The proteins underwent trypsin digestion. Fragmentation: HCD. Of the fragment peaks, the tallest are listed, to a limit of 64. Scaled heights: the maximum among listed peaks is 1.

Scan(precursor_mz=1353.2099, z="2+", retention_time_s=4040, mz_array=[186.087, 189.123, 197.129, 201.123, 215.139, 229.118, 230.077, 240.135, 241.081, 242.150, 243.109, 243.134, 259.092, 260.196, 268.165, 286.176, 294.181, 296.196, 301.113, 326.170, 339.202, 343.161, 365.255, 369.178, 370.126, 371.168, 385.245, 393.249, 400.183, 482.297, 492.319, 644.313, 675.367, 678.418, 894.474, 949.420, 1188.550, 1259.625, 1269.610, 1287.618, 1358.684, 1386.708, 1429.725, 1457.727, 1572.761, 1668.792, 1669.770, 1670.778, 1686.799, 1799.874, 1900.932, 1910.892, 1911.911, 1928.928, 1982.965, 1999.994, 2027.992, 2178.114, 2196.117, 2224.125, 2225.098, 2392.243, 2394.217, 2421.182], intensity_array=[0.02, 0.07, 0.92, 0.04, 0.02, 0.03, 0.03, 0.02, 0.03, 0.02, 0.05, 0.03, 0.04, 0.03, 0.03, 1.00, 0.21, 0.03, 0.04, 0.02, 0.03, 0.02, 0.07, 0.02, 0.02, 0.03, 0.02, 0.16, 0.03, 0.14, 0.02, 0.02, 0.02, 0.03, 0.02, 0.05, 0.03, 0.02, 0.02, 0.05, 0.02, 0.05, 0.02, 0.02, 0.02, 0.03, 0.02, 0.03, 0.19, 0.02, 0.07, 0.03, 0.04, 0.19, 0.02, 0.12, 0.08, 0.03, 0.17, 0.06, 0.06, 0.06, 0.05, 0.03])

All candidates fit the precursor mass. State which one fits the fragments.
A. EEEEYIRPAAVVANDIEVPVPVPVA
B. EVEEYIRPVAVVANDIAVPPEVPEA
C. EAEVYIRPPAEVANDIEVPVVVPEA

A
b and y ions matched: 15 for A, 1 for B and 0 for C.

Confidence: confident, 99%
Peak assignments:
189.123 y2 +VA
286.176 y3 +P
385.245 y4 +V
482.297 y5 +P
678.418 y7 +PV
259.092 b2 +EE
949.420 b7
1188.550 b10 +PAA
1287.618 b11 +V
1457.727 b13 +VA
1686.799 b15 +ND
1799.874 b16 +I
1928.928 b17 +E
2027.992 b18 +V
2224.125 b20 +PV
268.165 y3-18
241.081 b2-18
370.126 b3-18
1269.610 b11-18
1668.792 b15-18
1669.770 b15-17
1911.911 b17-17
1259.625 a11
1429.725 a13
1900.932 a17
1999.994 a18
2196.117 a20
186.087 internal-AN
197.129 internal-VP
201.123 internal-DI-28
215.139 internal-IE-28
229.118 internal-DI
230.077 internal-ND
240.135 internal-PAA
242.150 internal-AAV
243.134 internal-IE
294.181 internal-PVP
296.196 internal-VPV
301.113 internal-AND
326.170 internal-EVP
339.202 internal-PAAV
343.161 internal-NDI
393.249 internal-VPVP
400.183 internal-VAND
1670.778 b15-17 M+1